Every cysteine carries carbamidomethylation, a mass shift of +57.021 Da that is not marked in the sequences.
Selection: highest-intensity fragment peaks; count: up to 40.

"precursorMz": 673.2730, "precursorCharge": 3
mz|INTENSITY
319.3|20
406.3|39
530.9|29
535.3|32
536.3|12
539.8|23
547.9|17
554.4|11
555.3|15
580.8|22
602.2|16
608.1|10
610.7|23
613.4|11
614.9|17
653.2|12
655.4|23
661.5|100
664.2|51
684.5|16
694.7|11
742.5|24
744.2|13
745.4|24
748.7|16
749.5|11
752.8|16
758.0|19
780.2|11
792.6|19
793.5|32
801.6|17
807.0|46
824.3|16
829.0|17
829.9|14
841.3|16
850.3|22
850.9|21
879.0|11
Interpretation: GSTAVLSKS[Phospho]S[Phospho]FEEESGSR - 40%; or GSTAVLS[Phospho]KSS[Phospho]FEEESGSR - 25%; or GSTAVLS[Phospho]KS[Phospho]SFEEESGSR - 25%
The doubt is over which residue is modified.
Assigned peaks (top candidate): y3 at 319.3, y4 at 406.3, y5 at 535.3, y5 isotope at 536.3, b10^2 at 539.8, y9^2 at 554.4, b11^2 at 613.4, y6 at 664.2, b13^2 at 742.5, y12^2 at 745.4, b14-H3PO4^2 at 758.0, y7 at 793.5, b14^2 at 807.0, b16^2 at 879.0

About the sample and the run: The sample: organism: Chlamydomonas reinhardtii; material: cells; genotype: tar1-1 mutant; medium: photoautotrophic, nitrogen-deficient, air with 5% CO2. Protein cleavage by trypsin. Acquisition instrument: LTQ Orbitrap. Expect fragment mass errors of up to 0.5 m/z.